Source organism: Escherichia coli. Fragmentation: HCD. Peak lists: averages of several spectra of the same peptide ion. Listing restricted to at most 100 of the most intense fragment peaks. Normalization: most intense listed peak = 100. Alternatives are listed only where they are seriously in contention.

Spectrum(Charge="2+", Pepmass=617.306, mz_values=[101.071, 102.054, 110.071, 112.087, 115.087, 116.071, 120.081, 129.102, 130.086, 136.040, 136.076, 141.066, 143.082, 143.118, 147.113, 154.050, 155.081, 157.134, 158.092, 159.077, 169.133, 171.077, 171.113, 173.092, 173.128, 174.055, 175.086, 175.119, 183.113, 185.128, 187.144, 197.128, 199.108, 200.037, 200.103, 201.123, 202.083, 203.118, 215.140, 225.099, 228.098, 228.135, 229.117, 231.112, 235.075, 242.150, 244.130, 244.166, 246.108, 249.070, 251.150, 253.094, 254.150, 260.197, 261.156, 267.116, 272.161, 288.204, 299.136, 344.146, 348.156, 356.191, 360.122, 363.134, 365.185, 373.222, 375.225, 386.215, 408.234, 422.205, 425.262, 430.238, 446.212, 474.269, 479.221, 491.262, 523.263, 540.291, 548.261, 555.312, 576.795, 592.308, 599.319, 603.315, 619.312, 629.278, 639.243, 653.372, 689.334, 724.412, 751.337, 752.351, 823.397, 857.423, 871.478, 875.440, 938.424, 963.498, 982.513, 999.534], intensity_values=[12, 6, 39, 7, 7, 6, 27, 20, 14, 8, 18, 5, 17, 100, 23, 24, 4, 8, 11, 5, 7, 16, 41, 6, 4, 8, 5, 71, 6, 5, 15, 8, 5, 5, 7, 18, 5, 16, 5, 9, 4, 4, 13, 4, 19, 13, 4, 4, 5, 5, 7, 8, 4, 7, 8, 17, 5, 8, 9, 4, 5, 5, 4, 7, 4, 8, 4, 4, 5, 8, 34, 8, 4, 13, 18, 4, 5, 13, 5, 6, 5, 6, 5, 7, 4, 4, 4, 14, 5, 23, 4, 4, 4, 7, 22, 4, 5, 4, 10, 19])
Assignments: 175.119 = y1+ +R | 288.204 = y2+ +L | 425.262 = y3+ +H | 540.291 = y4+ +D | 653.372 = y5+ +L | 724.412 = y6+ +A | 871.478 = y7+ +F | 999.534 = y8+ +Q | 235.075 = b2+ +SM[+15.9949] | 363.134 = b3+ +Q | 158.092 = y1-NH3+ | 408.234 = y3-NH3+ | 523.263 = y4-NH3+ | 982.513 = y8-NH3+ | 491.262 = y8-H2O++ | 171.077 = b2-CH4SO+ | 299.136 = b3-CH4SO+ | 101.071 = immonium Q | 110.071 = immonium H | 112.087 = immonium R-NH3 | 120.081 = immonium F
Putative IDs:
- SM[+15.9949]QFALDHLR | 99%
Mods: oxidation on M2; Formula: C53H84N16O16S; Theoretical neutral mass: 1232.5972 Da; Explained intensity: 34%; Bonds covered: 8 of 9; Source protein: Esterase YpfH (ypfH, P76561); Location: 197-206; Taxon: Escherichia coli